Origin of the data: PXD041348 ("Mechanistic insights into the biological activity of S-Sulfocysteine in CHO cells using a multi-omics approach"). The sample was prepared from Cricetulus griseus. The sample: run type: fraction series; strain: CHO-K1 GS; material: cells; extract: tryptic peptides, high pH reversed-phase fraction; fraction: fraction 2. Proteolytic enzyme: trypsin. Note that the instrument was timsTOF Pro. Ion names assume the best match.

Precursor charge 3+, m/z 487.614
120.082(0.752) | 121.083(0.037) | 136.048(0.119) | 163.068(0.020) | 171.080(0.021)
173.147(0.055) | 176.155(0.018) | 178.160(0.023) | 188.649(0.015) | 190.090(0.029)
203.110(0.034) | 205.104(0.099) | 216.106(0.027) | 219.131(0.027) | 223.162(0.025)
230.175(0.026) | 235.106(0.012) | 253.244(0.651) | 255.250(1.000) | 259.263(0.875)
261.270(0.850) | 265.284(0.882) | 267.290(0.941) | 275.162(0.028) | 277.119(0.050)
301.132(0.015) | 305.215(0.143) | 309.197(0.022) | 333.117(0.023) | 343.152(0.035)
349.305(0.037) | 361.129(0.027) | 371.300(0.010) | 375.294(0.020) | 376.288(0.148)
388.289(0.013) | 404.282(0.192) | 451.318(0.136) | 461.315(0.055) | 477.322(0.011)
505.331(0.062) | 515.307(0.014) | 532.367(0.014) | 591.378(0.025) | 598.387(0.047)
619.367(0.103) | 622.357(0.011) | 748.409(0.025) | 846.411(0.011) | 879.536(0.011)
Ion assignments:
- 451.318: y1 +K(tmtpro)
- 598.387: y2 +F
- 404.282: b1 +(tmtpro)-V
- 505.331: b2 +T
- 619.367: b3 +N
- 748.409: b4 +E
- 846.411: b5-NH3
- 376.288: a1
- 591.378: a3
- 120.082: immonium F
- 305.215: whole tag
Likeliest peptide: (tmtpro)-VTNEDFK(tmtpro), near certain
Modifications: a TMTpro tag on the N-terminus and a TMTpro tag on K7
Chemical formula: C53[13C]14H107N11[15N]4O20
Calculated mass: 1459.8168 Da
Bond coverage: 6 of 6
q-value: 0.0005
Protein match: 26S proteasome regulatory subunit 4 (Psmc1, A0A3L7HI87)
Location: 414-420
Organism: Cricetulus griseus
Order not fixed by the main ion series: none